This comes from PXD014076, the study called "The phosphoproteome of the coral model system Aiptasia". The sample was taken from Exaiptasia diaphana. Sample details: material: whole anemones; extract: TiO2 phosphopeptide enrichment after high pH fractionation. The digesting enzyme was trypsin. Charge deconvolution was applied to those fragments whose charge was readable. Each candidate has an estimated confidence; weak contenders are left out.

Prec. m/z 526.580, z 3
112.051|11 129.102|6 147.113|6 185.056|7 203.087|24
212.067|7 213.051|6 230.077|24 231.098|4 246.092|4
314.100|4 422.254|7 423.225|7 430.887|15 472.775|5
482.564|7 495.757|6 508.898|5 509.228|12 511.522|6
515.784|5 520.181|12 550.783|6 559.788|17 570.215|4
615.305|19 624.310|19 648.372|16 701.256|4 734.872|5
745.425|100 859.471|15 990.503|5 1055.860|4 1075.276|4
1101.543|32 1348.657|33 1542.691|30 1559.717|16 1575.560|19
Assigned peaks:
y1 +K	147.11
y3 +FE	423.23
y5 +PK	648.37
y6 +P	745.43
y7 +N	859.47
y8 +M	990.50
y8²⁺	495.76
y9²⁺ +Q	559.79
y10²⁺ +E	624.31
y11 +T	1348.66
b2 +DN	230.08
y1-H2O	129.10
y9-NH3	1101.54
y9-H2O²⁺	550.78
y10-H2O²⁺	615.31
b2-H2O	212.07
b2-NH3	213.05
b3-NH3	314.10
b5-H2O	570.22
b6-H2O	701.26
internal TE	231.10
internal MN	246.09
ID: DNTEQMNPPKFEK - 99%
Elemental formula: C67H104N18O24S
Matched intensity: 64%
Backbone bonds with an ion: 9 of 12
Observed mass: 1576.718 Da
Residues the ladder does not order: D1-N2, P9-K10, F11-E12